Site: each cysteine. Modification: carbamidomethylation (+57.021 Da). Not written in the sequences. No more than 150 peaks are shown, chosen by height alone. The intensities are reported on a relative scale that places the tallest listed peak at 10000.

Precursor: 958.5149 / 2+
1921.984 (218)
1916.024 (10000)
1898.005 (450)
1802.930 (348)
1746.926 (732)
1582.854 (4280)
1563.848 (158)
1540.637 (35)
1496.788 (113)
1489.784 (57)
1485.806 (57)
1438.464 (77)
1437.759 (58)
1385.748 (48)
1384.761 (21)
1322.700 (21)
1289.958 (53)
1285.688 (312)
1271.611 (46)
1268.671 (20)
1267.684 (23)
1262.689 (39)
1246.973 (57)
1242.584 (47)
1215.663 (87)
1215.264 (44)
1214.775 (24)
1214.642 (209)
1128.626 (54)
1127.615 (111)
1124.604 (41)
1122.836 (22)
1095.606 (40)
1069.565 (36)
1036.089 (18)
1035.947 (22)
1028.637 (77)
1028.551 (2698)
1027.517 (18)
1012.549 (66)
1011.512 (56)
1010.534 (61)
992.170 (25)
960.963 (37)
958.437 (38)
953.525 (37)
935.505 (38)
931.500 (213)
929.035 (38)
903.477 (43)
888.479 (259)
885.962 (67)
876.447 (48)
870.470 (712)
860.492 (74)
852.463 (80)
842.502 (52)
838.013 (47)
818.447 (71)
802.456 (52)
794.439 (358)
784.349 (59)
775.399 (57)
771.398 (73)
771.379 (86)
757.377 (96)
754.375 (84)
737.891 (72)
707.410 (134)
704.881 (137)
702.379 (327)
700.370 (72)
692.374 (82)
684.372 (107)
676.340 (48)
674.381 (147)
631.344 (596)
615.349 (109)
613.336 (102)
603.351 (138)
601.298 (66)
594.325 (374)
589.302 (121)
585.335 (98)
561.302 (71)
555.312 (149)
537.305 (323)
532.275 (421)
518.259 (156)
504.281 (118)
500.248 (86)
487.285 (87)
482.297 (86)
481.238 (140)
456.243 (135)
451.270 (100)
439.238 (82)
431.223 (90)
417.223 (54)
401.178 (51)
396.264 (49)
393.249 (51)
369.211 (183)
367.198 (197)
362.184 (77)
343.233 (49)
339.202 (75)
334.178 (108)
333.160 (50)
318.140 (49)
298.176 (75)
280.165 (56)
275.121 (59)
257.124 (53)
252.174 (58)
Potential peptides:
1. IGYPTVASVPHSIINGYK (99%)
Modified residues: none
Molecular formula: C89H138N22O25
Calculated mass: 1915.0203 Da
Error: -2.7 ppm
Share of listed intensity explained: 79%
Bonds covered: 14 of 17
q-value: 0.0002
From protein: Large ribosomal subunit protein uL10 (Rplp0, P14869)
Protein's organism: Mus musculus
Neutral mass: 1915.015 Da
Order taken from the database: G2-Y3, G16-K18
Peak identities:
1916.024 → precursor
1582.854 → y15
1028.551 → y9
870.470 → b9-H2O
631.344 → b6
532.275 → b5
594.325 → y5
794.439 → y7
1802.930 → y17
702.379 → b7
1285.688 → y12
888.479 → b9
931.500 → y8
1214.642 → y11
367.198 → y3
369.211 → int(PTVA)
555.312 → y10-H2O++
674.381 → a7
481.238 → y4
603.351 → a6
456.243 → int(PTVAS)
707.410 → y6
504.281 → a5
1127.615 → y10
334.178 → b3
684.372 → b7-H2O
613.336 → b6-H2O
431.223 → b4
298.176 → int(PTV)
771.398 → b8-H2O
1010.534 → y9-H2O
1485.806 → y14
280.165 → int(PTV-H2O)
1011.512 → y9-NH3
1128.626 → y10 iso1
876.447 → b17-H2O++
1267.684 → y12-H2O
1384.761 → y13
1322.700 → b13
1268.671 → y12-NH3

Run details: The sample was prepared from Mus musculus. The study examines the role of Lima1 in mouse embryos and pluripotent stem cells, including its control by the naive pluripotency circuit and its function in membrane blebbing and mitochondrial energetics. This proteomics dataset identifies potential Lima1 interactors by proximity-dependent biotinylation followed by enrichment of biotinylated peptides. Conditions of this sample: treatment: proximity-dependent biotinylation of Lima1 interactors; extract: anti-biotin antibody enrichment of biotinylated peptides. Digest: trypsin. Instrument | timsTOF Pro. The software merged each recognised isotope cluster into one peak at charge 1.